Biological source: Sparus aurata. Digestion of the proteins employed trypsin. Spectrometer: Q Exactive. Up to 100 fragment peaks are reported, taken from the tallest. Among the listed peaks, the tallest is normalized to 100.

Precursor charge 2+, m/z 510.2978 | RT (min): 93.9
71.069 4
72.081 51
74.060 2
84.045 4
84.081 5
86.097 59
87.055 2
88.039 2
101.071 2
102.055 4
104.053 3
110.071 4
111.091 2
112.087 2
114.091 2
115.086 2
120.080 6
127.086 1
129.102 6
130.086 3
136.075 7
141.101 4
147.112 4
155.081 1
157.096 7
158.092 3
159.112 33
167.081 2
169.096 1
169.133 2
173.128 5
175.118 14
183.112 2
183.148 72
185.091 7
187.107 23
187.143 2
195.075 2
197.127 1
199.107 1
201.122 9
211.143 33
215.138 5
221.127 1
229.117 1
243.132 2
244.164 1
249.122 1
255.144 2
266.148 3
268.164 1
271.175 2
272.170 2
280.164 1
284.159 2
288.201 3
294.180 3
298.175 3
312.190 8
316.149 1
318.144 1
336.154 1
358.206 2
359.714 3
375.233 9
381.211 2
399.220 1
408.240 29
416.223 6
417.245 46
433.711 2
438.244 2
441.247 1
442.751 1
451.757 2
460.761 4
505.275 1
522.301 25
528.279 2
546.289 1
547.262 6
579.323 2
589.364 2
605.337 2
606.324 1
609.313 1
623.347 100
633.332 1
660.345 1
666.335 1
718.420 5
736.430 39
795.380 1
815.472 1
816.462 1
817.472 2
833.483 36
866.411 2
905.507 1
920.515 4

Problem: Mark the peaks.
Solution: 147.112 -> y1, 244.164 -> y2, 358.206 -> y3, 833.483 -> y7, 417.245 -> y7++, 920.515 -> y8, 460.761 -> y8++, 187.107 -> b2, 129.102 -> y1-H2O, 130.086 -> y1-NH3, 816.462 -> y7-NH3, 451.757 -> y8-H2O++, 169.096 -> b2-H2O, 159.112 -> a2, 72.081 -> immonium V, 84.081 -> immonium K-NH3, 86.097 -> immonium L/I, 87.055 -> immonium N, 136.075 -> immonium Y

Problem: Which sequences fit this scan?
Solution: VSALYKNPK
Match confidence: good

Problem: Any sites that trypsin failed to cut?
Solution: 1 missed: after K6.

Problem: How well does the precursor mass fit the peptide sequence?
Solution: m/z calculated: 510.2978. Resulting error: -0.1 ppm.